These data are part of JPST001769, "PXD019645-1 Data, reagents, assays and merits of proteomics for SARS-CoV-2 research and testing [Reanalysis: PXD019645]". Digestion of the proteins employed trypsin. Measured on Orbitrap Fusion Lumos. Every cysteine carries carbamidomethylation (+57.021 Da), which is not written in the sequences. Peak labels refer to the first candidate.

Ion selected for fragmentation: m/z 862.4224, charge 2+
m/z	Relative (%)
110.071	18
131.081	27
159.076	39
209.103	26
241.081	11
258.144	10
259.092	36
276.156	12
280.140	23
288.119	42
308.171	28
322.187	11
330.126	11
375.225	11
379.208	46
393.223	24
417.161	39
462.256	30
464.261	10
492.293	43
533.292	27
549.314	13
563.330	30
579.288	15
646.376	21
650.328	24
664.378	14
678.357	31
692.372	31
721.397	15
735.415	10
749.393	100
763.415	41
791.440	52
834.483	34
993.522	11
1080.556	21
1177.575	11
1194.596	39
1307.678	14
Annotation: a2 (131.081), b2 (159.076), y2-H2O (258.144), y2 (276.156), b3 (288.119), y3 (375.225), b4 (417.161), y4 (462.256), y5 (533.292), y6 (646.376), y9 (993.522), y10 (1080.556), y11-NH3 (1177.575), y11 (1194.596), y12 (1307.678)
Peptide candidates:
1. SAEEINSEAFLASVEK (0.99)
PTMs: none; Mass error: -0.6 ppm; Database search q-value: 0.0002; Neutral mass: 1722.830 Da; Stretches of unproven order: S1-A2, E8-F10, E15-K16